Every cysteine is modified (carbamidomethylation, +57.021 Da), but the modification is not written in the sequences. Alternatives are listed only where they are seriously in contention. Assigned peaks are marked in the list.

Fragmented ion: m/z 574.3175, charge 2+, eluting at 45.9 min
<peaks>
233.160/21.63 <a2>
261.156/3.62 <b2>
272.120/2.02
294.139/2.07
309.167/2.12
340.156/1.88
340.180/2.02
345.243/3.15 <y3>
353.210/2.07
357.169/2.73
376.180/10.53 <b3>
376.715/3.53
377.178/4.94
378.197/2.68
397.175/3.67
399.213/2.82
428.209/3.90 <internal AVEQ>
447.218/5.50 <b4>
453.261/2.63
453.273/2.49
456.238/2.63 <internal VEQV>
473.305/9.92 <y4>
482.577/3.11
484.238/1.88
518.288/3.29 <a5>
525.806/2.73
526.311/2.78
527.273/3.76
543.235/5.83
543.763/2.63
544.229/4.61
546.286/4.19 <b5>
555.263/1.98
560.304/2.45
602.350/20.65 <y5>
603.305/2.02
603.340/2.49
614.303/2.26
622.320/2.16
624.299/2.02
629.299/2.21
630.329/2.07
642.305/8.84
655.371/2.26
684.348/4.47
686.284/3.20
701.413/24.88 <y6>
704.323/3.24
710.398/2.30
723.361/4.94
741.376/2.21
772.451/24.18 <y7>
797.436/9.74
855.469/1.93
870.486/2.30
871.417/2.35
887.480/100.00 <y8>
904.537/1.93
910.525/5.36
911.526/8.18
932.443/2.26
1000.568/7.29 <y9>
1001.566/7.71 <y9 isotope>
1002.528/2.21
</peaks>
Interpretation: FIDAVEQVVK, probability 0.99
Modifications: none
Formula: C53H86N12O16
Bonds covered: 7 of 9
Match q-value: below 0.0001
Neutral mass: 1146.620 Da
Residues the ladder does not order: V8-K10

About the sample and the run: Proteins were subjected to digestion with trypsin.